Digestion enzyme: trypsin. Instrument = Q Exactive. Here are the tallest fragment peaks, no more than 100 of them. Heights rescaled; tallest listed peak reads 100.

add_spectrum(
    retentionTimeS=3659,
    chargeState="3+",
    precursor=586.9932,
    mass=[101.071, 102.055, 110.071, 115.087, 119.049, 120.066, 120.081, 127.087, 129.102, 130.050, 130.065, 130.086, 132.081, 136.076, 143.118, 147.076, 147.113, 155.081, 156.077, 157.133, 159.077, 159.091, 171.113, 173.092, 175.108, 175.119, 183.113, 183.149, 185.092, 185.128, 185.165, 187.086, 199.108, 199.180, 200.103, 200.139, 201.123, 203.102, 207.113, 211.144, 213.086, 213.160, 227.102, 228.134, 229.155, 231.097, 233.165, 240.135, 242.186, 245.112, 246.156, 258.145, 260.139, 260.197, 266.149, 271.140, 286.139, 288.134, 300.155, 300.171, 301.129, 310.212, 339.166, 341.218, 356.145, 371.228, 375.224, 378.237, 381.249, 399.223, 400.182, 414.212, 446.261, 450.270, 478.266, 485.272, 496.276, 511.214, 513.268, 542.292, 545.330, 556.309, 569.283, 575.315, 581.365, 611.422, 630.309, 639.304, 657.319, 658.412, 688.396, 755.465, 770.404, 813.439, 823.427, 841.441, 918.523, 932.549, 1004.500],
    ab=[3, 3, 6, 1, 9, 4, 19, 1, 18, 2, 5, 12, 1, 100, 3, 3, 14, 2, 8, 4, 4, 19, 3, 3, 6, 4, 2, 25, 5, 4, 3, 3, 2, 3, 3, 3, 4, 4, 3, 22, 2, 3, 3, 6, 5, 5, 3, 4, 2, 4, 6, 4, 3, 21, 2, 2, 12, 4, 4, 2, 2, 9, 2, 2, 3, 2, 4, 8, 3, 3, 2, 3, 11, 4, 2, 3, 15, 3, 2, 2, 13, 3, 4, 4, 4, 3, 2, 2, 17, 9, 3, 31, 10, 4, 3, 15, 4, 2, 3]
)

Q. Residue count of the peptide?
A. Length: 17 residues.

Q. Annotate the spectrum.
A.
ion	m/z
y1+	147.11
y2+	260.20
y3+	375.22
y4+	446.26
y5+	545.33
y6+	658.41
y7+	755.47
y7++	378.24
y8+	918.52
b2+	258.15
b5+	485.27
b6+	542.29
b7+	657.32
b8+	770.40
b9+	841.44
b10+	1004.50
y1-H2O+	129.10
y1-NH3+	130.09
y2-H2O+	242.19
b2-H2O+	240.14
b7-H2O+	639.30
b9-H2O+	823.43
int. GL-CO	143.12
int. LA-CO	157.13
int. GL	171.11
int. PL-CO	183.15
int. LA	185.13
int. LV-CO	185.17
int. PL	211.14
int. LV	213.16
int. GGL	228.13
int. LGD	286.14
int. DLA	300.16
int. PLV	310.21
int. PLVA	381.25
int. LGDL	399.22
int. PLVAD	496.28
immonium E	102.06
immonium Y	136.08

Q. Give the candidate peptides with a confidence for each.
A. KEGGLGDLAYPLVADLK, confident, 99%

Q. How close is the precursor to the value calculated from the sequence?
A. Calc. m/z 586.9927, error +0.8 ppm.

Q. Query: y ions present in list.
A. y1, y2, y3, y4, y5, y6, y7 and y8.

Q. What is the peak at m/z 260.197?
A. Ion y2+ is the peak at m/z 260.197: the last 2 residues (LK), charge 1+.

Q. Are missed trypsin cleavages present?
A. 1 found, after K1.